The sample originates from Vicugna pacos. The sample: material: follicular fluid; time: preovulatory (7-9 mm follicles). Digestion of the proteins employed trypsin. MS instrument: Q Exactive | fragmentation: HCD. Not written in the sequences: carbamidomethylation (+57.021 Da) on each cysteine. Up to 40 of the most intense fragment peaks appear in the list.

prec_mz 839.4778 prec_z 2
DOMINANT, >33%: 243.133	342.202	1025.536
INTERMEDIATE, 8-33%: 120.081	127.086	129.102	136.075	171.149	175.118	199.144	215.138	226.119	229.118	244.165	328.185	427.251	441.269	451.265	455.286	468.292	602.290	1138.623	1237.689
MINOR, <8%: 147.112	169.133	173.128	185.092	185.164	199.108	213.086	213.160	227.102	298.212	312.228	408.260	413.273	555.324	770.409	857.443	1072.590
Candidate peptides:
  IQ[Deamidated]VVVLPASGASSPPVR: very strong, 98%
Theoretical neutral mass: 1676.9461 Da
Error: -3.0 ppm
Intensity explained: 75%
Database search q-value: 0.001
Precursor neutral mass: 1676.941 Da
Marked peaks: [(175.118, "y1 +R"), (468.292, "y4 +PPV"), (555.324, "y5 +S"), (770.409, "y8 +GAS"), (857.443, "y9 +S"), (1025.536, "y11 +PA"), (1138.623, "y12 +L"), (1237.689, "y13 +V"), (243.133, "b2 +IQ[Deamidated]"), (342.202, "b3 +V"), (441.269, "b4 +V"), (451.265, "y4-NH3"), (215.138, "a2"), (413.273, "a4"), (171.149, "int VV-CO"), (185.092, "int SP"), (185.164, "int VL-CO"), (199.144, "int VV"), (213.160, "int VL"), (229.118, "int Q[Deamidated]V"), (298.212, "int VVV"), (312.228, "int VVL"), (328.185, "int Q[Deamidated]VV"), (427.251, "int Q[Deamidated]VVV")]